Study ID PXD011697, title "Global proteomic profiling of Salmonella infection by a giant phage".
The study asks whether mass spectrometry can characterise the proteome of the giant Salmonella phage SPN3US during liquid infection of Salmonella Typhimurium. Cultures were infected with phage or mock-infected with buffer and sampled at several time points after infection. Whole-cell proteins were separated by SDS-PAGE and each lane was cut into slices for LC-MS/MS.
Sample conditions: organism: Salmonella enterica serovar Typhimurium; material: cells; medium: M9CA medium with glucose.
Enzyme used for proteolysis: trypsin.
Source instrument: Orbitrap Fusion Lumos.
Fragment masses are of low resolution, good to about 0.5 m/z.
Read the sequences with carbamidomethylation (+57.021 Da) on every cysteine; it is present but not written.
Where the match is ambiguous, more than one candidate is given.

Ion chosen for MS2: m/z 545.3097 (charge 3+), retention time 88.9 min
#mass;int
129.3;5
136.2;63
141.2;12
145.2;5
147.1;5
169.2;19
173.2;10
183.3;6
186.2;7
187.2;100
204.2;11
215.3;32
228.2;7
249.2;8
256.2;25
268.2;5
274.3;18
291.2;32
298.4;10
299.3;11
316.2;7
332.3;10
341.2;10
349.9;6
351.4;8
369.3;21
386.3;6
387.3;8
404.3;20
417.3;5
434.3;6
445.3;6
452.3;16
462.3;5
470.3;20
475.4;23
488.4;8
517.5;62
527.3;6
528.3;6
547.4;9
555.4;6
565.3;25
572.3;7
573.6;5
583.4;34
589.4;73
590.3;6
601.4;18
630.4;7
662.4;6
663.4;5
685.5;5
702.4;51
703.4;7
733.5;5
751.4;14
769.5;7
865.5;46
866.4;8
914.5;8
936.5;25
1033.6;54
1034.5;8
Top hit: TLTATLPAYLNALSGK 99%
Modifications: none | Molecular formula: C74H124N18O23 | Error: -0.9 ppm | Explained intensity: 74% | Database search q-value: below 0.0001 | Precursor neutral mass: 1632.907 Da | Stretches of unproven order: T1-L2, A4-T5
Identified fragments: {"a2": 187.2, "y6": 589.4, "immonium Y": 136.2, "y10++": 517.5, "y10": 1033.6, "y7": 702.4, "y8": 865.5, "b6-H2O": 583.4, "y3": 291.2, "b2": 215.3, "y9": 936.5, "y5": 475.4, "b4-H2O": 369.3, "b5-H2O": 470.3, "y4": 404.3, "b6": 601.4, "y3-NH3": 274.3, "b8-H2O": 751.4, "y2": 204.2, "b5": 488.4, "b9-H2O": 914.5, "y10 isotope": 1034.5, "y8 isotope": 866.4, "b3": 316.2, "y2-H2O": 186.2, "y7 isotope": 703.4, "y6-NH3": 572.3, "b8": 769.5, "y6 isotope": 590.3, "y4-H2O": 386.3, "y7-NH3": 685.5, "y1": 147.1}